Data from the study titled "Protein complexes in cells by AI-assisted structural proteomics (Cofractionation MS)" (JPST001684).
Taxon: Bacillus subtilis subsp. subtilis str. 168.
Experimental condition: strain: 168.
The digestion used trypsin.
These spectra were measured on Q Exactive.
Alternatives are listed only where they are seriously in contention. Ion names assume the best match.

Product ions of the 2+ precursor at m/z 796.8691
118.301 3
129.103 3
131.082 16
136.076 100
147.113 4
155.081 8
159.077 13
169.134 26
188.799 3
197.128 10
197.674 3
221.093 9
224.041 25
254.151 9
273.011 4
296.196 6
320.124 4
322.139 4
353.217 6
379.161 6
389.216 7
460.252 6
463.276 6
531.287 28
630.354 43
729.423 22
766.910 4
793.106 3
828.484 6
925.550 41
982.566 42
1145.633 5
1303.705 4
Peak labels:
ion	m/z
y1	147.11
y3	389.22
b2	159.08
y1-H2O	129.10
a2	131.08
Rank 1: SAAANFMKMHDQNK
Estimated probability: 0.60
Lower-ranked matches: n/a
Precursor neutral mass: 1591.724 Da